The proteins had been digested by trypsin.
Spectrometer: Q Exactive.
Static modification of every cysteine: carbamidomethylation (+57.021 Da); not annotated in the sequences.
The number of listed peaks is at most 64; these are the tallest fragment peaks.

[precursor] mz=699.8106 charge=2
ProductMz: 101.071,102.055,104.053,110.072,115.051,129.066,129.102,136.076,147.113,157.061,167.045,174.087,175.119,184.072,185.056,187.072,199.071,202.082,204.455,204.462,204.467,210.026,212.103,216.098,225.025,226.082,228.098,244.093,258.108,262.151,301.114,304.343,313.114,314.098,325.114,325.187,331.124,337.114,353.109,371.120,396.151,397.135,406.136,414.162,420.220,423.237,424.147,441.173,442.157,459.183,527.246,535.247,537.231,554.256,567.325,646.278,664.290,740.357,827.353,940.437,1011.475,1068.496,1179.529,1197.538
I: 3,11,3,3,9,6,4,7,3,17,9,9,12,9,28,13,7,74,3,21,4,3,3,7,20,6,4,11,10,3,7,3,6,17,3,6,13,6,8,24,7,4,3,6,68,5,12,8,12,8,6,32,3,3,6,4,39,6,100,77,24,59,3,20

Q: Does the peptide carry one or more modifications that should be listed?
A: No, none to report.

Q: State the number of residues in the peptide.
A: Its length is 13 residues.

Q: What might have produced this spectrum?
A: SNEGALYEDGTSR
Conf.: 99%

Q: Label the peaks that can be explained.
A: 101.071 int. GA-CO; 102.055 E immonium; 129.066 int. GA; 136.076 Y immonium; 174.087 a2; 175.119 y1; 184.072 b2-H2O; 185.056 b2-NH3; 187.072 int. EG; 202.082 b2; 216.098 int. NE-CO; 226.082 int. NE-H2O; 244.093 int. NE; 258.108 int. EGA; 262.151 y2; 301.114 int. NEG; 313.114 b3-H2O; 314.098 b3-NH3; 331.124 b3; 371.120 b4-NH3; 420.220 y4; 441.173 b5-H2O; 442.157 b5-NH3; 459.183 b5; 535.247 y5; 554.256 b6-H2O; 646.278 y6-H2O; 664.290 y6; 827.353 y7; 940.437 y8; 1011.475 y9; 1068.496 y10; 1179.529 y11-H2O; 1197.538 y11

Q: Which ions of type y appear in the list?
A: y1, y2, y4, y5, y6, y7, y8, y9, y10 and y11.

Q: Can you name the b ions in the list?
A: b2, b3 and b5.